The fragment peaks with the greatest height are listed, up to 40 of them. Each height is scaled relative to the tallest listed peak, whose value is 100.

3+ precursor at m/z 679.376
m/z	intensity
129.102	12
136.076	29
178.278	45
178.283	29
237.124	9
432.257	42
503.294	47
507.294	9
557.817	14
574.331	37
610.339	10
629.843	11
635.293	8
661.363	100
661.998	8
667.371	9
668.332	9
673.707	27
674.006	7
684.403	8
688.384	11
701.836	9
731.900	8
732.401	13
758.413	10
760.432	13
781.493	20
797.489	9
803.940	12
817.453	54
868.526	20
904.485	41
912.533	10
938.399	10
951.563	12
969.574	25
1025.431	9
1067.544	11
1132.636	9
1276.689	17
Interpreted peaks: 432.26 y4; 503.29 y5; 574.33 y6; 661.36 y7; 760.43 y8; 817.45 y9; 904.49 y10; 1067.54 y11; 684.40 b6; 797.49 b7; 868.53 b8; 969.57 b9; 1132.64 b10; 610.34 b11²⁺; 1276.69 b12; 688.38 b13²⁺; 731.90 b14²⁺; 951.56 b9-H2O; 557.82 b10-H2O²⁺; 629.84 b12-H2O²⁺; 758.41 b15-H2O²⁺; 673.71 precursor-NH3³⁺; 136.08 imm Y; 732.40 b14²⁺ M+1
Call: KLTVNQLATYSGVSAAGISR
Probability correct: 0.99
Next best: n/a
Mods: none
Chemical formula: C88H150N26O29
Calculated mass: 2035.1062 Da
Explained intensity: 73%
Backbone bonds with an ion: 11 of 19
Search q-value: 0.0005
Organism: Bacillus subtilis
Measured neutral mass: 2035.106 Da

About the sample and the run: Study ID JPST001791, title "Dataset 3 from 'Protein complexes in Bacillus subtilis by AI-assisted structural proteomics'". The sample originates from Bacillus subtilis subsp. subtilis str. 168. Sample details: strain: 168; material: cells, soluble proteome; treatment: in-cell crosslinking with DSSO; extract: crosslinked peptides enriched by cation exchange and size exclusion chromatography. The digest was prepared with trypsin. Acquisition instrument: Orbitrap Fusion Lumos.